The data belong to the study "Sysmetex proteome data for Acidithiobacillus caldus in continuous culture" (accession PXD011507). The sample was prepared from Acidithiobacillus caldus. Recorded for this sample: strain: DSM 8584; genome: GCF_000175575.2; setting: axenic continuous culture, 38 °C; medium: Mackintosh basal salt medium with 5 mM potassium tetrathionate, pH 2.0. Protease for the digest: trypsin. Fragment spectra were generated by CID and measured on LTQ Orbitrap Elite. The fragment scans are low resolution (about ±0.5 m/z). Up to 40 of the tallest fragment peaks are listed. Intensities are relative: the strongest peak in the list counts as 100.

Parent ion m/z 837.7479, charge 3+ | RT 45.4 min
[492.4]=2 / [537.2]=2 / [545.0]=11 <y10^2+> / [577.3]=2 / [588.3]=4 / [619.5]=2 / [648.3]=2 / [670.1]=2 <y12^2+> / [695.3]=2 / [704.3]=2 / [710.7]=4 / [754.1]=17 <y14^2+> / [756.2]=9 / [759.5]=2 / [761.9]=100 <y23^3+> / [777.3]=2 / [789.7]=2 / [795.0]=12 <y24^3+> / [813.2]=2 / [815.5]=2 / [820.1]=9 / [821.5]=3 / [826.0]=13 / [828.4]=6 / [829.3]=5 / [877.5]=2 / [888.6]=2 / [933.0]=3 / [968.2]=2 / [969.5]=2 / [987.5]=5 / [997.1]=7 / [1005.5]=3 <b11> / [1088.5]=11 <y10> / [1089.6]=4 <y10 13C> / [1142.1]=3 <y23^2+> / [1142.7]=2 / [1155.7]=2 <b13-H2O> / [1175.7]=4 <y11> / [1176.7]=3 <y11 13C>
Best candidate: EVPGHGAAQSAPAYSPGGHYLAFAR (confidence 90%)
Modifications: none
Calculated monoisotopic mass: 2510.2091 Da
Precursor mass error: +5.1 ppm
Matched intensity: 63%
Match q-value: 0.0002
From protein: Tol-Pal system beta propeller repeat protein TolB (BAE27_11600, A0A1E7YVF3)
Stretches of unproven order: P3-A11, P12-A13, P16-R25